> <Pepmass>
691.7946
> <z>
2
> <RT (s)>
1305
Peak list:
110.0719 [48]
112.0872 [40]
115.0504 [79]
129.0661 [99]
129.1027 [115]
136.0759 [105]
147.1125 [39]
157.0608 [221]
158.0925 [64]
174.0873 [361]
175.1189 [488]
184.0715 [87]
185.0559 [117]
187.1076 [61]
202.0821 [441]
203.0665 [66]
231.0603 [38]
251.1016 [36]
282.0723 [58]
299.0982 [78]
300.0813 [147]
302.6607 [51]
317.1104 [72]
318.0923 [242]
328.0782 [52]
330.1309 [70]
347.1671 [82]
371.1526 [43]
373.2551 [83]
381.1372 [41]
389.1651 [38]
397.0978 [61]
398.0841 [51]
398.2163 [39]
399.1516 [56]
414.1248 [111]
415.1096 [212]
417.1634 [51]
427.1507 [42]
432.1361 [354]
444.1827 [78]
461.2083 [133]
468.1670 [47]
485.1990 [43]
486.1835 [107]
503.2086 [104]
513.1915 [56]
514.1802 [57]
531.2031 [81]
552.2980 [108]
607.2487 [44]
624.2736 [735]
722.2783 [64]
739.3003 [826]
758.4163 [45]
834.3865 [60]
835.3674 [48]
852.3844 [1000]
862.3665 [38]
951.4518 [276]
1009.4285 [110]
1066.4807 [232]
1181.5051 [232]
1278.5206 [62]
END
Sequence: NSDDVIDYNGDR (0.99)
Modifications: none; Chemical formula: C55H83N17O25; Monoisotopic mass: 1381.5746 Da; Precursor mass error: +0.0 ppm; Backbone bonds with an ion: 9 of 11; Species: Echinococcus multilocularis; Measured neutral mass: 1381.575 Da; Stretches of unproven order: N1-S2, G10-D11
Marked peaks: 175.12 [y1] | 347.17 [y3] | 461.21 [y4] | 624.27 [y5] | 739.30 [y6] | 852.38 [y7] | 951.45 [y8] | 1066.48 [y9] | 1181.51 [y10] | 202.08 [b2] | 317.11 [b3] | 432.14 [b4] | 531.20 [b5] | 158.09 [y1-NH3] | 444.18 [y4-NH3] | 607.25 [y5-NH3] | 722.28 [y6-NH3] | 184.07 [b2-H2O] | 185.06 [b2-NH3] | 299.10 [b3-H2O] | 300.08 [b3-NH3] | 414.12 [b4-H2O] | 415.11 [b4-NH3] | 513.19 [b5-H2O] | 514.18 [b5-NH3] | 174.09 [a2] | 503.21 [a5] | 203.07 [internal SD] | 231.06 [internal DD] | 318.09 [internal SDD] | 330.13 [internal DDV] | 417.16 [internal SDDV] | 112.09 [immonium R-NH3] | 136.08 [immonium Y]

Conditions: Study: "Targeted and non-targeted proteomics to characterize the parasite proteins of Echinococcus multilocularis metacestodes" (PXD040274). Sample from Echinococcus multilocularis. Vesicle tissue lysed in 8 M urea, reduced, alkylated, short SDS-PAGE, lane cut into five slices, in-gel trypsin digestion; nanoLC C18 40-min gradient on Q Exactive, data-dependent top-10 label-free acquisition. The sample: material: metacestode vesicle tissue; method: nanoLC C18, Q Exactive, data-dependent label-free. Proteins were digested with trypsin. Acquired with HCD fragmentation.